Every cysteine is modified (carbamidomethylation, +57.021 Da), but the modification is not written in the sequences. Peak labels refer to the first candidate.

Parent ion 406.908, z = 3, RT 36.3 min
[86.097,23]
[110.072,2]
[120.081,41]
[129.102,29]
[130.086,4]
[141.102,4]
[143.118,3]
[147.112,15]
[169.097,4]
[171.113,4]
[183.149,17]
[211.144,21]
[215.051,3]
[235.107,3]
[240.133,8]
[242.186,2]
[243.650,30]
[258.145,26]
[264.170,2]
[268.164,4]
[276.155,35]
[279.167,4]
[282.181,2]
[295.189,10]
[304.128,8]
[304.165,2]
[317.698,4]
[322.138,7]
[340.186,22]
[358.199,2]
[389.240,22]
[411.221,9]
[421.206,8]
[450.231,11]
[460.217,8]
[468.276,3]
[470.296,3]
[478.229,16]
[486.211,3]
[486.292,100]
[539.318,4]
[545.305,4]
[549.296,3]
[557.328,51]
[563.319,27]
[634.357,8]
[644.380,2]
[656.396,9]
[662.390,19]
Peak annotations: 147.112 = y1+ | 276.155 = y2+ | 389.240 = y3+ | 486.292 = y4+ | 243.650 = y4++ | 557.328 = y5+ | 279.167 = y5++ | 656.396 = y6+ | 242.186 = b2+ | 563.319 = b5+ | 662.390 = b6+ | 129.102 = y1-H2O+ | 130.086 = y1-NH3+ | 258.145 = y2-H2O+ | 539.318 = y5-H2O+ | 545.305 = b5-H2O+ | 644.380 = b6-H2O+ | 141.102 = AP-CO internal | 143.118 = VA-CO internal | 169.097 = AP internal | 171.113 = VA internal | 183.149 = PL-CO internal | 211.144 = PL internal | 235.107 = SF internal | 268.164 = VAP internal | 282.181 = APL internal | 304.128 = SSF-H2O internal | 322.138 = SSF internal | 340.186 = PLE internal | 411.221 = APLE internal | 421.206 = SSFV internal | 86.097 = Imm-L/I | 120.081 = Imm-F
Possible peptides:
1) IKSSFVAPLEK | 99%
Modifications: none
Molecular formula: C57H95N13O16
Monoisotopic mass: 1217.7020 Da
Explained intensity: 86%
Bonds covered: 7 of 10
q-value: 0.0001
From protein: Pigment epithelium-derived factor (SERPINF1, P36955)
Observed mass: 1217.702 Da

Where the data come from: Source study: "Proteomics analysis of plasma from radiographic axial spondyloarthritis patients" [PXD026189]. Species sampled: Homo sapiens. The protease here was trypsin. Note that the instrument was Q Exactive HF.